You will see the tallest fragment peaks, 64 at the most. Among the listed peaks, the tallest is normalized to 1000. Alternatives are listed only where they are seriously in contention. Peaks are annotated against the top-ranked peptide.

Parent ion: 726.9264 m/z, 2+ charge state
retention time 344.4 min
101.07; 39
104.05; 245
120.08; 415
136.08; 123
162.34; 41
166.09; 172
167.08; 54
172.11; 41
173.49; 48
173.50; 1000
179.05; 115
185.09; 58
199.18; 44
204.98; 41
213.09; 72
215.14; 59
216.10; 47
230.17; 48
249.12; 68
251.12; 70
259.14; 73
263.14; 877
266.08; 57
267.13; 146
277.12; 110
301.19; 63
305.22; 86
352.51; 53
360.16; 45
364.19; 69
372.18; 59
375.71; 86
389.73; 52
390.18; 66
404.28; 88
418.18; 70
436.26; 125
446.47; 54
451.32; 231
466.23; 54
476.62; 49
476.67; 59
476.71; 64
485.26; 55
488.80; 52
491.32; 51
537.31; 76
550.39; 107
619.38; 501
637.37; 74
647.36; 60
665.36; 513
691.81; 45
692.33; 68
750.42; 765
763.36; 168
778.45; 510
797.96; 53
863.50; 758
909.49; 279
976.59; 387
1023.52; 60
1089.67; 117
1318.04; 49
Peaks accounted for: 166.09 -> y1 +F; 263.14 -> y2 +P; 364.19 -> y3 +T; 404.28 -> b1 +[TMTpro]-V; 491.32 -> b2 +S; 619.38 -> b3 +Q; 750.42 -> b4 +M; 863.50 -> b5 +L; 976.59 -> b6 +I; 1089.67 -> b7 +L; 215.14 -> int. LT; 216.10 -> int. SQ; 101.07 -> immonium Q; 104.05 -> immonium M; 120.08 -> immonium F; 305.22 -> whole tag
Best hit: [TMTpro]-VSQMLILTPF [99%]
Chemical formula: C62[13C]7H114N12[15N]2O17S; Explained intensity: 46%; Bond coverage: 9 of 9; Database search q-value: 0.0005; Organism: Mus musculus; Neutral mass: 1451.838 Da; Termini: one end was not made by the enzyme

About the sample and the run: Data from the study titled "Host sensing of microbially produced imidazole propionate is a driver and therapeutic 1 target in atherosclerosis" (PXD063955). Organism(s): Mus musculus. Cleavage enzyme: trypsin. Fragmentation was carried out by HCD, with Orbitrap Fusion as the instrument.